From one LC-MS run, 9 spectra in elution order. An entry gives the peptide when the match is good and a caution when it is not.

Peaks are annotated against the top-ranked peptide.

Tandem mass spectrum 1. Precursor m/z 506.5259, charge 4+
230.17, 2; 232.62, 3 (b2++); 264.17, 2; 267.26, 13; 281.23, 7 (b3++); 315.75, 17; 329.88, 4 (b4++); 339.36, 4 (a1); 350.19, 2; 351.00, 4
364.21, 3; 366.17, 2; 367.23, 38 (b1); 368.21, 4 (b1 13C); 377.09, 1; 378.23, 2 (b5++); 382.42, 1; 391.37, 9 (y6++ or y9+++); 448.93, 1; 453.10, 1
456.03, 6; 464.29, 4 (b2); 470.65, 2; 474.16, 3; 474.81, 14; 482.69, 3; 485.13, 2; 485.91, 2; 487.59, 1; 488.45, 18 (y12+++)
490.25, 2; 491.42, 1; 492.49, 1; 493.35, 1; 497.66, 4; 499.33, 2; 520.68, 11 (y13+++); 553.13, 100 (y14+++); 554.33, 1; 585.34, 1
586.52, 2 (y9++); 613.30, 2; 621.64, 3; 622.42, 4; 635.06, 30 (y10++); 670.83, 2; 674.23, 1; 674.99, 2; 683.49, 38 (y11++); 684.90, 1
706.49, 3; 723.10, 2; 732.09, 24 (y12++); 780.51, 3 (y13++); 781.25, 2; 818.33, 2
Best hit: [+229.1629]-HPPPPPFQN[+0.9840]QQRPPR, probability 90%
Mass error: -0.3 ppm

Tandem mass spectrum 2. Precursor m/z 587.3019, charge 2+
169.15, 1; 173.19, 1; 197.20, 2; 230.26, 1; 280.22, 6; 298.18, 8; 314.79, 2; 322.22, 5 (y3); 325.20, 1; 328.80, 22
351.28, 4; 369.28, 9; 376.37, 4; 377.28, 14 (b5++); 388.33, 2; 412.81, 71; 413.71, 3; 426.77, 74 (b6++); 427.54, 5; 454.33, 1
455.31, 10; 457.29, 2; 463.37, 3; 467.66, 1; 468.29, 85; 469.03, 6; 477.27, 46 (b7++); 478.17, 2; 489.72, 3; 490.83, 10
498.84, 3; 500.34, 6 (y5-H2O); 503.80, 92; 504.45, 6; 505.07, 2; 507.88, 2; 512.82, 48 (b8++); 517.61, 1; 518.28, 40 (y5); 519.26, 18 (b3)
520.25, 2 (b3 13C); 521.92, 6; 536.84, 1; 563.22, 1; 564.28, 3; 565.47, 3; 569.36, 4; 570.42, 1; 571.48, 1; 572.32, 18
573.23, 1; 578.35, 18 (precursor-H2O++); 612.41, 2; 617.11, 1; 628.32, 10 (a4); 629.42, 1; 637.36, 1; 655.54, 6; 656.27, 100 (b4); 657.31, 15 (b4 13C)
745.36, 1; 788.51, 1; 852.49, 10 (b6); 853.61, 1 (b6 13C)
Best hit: [+229.1629]-ASMHPVTAM, probability 99%
Mass error: +0.6 ppm
Peptide ends: one end was not made by the enzyme

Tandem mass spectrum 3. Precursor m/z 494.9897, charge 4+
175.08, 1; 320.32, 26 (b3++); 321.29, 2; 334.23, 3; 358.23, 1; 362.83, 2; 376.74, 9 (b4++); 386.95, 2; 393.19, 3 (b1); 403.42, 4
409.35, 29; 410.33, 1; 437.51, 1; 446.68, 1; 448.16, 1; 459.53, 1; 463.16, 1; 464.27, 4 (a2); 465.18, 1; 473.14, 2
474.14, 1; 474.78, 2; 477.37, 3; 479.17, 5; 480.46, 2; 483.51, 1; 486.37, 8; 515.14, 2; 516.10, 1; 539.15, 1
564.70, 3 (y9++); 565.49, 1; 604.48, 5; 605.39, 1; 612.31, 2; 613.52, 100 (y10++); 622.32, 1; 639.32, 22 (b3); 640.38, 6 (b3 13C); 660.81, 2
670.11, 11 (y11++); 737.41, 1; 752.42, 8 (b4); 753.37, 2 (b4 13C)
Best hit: [+229.1629]-YVM[+15.9949]LPVADQDQC[+57.0215]IR with an aluminium ion in place of three protons (+23.958 Da) (unlocalised), probability 90%

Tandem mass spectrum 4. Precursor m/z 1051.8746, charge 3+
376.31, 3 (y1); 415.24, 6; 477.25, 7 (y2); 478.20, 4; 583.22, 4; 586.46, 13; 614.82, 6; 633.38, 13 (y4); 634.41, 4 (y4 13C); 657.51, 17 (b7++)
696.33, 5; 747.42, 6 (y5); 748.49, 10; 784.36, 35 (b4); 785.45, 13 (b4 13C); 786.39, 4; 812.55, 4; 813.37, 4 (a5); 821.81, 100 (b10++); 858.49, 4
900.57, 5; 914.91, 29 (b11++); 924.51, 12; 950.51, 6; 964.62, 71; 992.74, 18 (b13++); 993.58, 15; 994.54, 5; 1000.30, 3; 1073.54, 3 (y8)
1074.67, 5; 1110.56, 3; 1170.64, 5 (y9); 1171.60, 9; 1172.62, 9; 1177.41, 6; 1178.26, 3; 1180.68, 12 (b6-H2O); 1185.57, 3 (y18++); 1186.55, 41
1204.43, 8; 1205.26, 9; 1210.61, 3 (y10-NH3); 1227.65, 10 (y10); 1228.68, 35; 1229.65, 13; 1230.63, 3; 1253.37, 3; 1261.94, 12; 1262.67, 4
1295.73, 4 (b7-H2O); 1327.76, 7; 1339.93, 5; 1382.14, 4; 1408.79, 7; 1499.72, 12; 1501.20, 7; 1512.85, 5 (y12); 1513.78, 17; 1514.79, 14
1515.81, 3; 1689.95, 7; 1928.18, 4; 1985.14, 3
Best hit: [+229.1629]-YFEN[+0.9840]GK[+229.1629]DVNDWVGPPNDNGVTK[+229.1629], probability 90%
Mass error: -0.1 ppm

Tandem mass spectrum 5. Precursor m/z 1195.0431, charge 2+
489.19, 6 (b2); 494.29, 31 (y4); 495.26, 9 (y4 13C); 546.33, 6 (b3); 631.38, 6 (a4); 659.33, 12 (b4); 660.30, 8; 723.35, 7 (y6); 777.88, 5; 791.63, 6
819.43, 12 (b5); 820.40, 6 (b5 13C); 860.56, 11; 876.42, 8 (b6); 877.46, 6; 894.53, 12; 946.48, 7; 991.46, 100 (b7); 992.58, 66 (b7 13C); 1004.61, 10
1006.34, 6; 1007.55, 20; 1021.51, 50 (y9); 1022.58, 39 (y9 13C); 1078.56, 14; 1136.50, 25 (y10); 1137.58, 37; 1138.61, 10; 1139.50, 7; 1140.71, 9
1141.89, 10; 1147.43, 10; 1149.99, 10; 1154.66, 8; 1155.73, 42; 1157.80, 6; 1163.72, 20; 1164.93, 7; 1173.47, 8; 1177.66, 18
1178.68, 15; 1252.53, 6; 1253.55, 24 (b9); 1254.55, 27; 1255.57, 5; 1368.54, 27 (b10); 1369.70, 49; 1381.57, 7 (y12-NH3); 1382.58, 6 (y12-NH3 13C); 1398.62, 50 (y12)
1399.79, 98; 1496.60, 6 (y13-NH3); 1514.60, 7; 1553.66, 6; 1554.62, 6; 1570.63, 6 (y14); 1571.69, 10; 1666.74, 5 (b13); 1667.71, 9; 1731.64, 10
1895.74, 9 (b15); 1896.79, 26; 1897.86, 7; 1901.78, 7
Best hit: [+229.1629]-VC[+57.0215]GLC[+57.0215]GN[+0.9840]FDDNAINDFATR, probability 99%
Mass error: +1.6 ppm

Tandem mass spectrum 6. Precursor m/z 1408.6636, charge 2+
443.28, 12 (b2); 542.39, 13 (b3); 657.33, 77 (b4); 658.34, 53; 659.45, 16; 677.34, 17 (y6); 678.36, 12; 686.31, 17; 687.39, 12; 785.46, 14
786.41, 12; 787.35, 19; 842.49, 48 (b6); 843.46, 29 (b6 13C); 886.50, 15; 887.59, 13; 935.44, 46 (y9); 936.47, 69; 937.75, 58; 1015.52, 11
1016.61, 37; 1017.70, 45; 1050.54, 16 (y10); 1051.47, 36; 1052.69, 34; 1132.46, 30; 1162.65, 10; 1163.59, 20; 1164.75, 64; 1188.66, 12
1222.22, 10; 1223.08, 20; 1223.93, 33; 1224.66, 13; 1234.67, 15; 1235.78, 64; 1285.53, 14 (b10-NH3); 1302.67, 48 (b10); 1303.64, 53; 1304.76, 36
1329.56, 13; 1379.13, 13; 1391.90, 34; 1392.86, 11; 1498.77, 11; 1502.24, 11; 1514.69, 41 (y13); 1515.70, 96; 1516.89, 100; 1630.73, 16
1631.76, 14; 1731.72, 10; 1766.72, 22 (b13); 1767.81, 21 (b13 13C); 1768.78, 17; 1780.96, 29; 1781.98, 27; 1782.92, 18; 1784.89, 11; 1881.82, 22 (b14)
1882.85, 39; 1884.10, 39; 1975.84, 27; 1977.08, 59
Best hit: [+229.1629]-NVVDGQPFTN[+0.9840]WYDN[+0.9840]GSNQVAFGR, probability 80%

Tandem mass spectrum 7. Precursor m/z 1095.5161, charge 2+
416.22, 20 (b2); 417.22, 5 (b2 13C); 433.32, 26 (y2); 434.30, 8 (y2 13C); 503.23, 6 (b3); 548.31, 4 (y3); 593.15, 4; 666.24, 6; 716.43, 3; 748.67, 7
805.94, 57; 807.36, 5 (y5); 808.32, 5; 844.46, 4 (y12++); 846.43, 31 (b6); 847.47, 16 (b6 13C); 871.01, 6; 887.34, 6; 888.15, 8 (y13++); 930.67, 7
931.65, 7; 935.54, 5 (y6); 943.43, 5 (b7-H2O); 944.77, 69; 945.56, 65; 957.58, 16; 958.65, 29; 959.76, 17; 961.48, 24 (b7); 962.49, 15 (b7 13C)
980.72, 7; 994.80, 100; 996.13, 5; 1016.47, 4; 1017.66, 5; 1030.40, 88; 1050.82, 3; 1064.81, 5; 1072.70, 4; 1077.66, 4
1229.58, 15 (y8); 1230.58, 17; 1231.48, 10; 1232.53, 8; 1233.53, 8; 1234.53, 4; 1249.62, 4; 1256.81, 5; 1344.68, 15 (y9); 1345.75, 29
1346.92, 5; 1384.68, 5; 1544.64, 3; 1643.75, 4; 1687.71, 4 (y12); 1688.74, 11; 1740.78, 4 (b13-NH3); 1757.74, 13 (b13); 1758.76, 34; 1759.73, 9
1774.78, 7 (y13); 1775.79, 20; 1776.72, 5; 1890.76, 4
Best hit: [+229.1629]-ADSPMDDFFQC[+57.0215]VN[+0.9840]GK[+229.1629], probability 45%; else [+229.1629]-ADSPMDDFFQ[+0.9840]C[+57.0215]VNGK[+229.1629], probability 45%
The fragments leave the site open.

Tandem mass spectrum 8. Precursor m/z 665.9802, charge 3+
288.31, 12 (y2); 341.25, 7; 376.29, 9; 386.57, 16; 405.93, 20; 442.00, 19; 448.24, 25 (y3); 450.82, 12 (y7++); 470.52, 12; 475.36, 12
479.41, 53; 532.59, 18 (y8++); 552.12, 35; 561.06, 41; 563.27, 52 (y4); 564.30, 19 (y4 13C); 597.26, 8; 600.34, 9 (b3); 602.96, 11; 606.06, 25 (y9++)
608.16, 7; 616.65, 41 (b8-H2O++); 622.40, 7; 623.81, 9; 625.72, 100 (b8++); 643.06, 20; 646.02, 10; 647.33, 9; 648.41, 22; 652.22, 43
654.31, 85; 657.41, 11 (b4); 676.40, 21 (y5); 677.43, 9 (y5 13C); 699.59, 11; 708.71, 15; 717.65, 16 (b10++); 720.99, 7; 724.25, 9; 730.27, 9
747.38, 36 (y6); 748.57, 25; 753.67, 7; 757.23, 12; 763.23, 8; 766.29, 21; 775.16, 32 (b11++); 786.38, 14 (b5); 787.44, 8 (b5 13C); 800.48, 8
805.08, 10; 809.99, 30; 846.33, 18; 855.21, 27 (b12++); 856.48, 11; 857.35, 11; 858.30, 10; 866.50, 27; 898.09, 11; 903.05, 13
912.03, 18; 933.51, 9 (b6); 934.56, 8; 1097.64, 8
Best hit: [+229.1629]-EQLGEFYEALDC[+57.0215]LR plus an aluminium ion in place of three protons (+23.958 Da), site not determined, probability 90%

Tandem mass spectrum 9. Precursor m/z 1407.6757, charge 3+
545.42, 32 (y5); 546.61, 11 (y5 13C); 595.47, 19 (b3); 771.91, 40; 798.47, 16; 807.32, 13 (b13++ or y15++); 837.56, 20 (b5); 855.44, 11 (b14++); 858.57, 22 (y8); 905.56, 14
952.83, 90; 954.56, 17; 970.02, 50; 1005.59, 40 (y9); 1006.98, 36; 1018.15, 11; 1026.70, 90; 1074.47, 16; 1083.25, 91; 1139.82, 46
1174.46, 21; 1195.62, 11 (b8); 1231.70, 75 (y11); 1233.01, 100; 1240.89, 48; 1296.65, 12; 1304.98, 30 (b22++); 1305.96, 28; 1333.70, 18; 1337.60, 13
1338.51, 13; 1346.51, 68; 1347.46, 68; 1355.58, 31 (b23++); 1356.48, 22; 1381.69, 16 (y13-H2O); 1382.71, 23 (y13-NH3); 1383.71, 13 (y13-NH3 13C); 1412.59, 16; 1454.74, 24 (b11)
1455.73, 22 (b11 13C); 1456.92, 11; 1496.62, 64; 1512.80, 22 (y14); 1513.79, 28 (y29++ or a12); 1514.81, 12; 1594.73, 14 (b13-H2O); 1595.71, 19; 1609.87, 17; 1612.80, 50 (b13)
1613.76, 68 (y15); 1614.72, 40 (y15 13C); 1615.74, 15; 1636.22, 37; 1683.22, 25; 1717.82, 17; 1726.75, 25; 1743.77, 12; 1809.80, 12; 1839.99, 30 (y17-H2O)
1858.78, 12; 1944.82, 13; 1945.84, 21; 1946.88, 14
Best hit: [+229.1629]-LHDNQN[+0.9840]GWSGDSAPVELILSDETLPAPEFSPEPESGR, probability 70%; else [+229.1629]-LHDN[+0.9840]QNGWSGDSAPVELILSDETLPAPEFSPEPESGR, probability 5%
The fragments leave the site open.

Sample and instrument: organism=Homo sapiens. Conditions of this sample: material: bronchoalveolar lavage fluid supernatant; mixed groups: active TB pretreatment and end of treatment in one TMT set; extract: albumin and IgG depleted, C18 StageTip fractionated peptides; fraction: fraction 3. Digestion was done with trypsin. Mass spectrometer: Orbitrap Fusion Lumos. Fragmentation method: CID. Expect fragment mass errors of up to 0.5 m/z.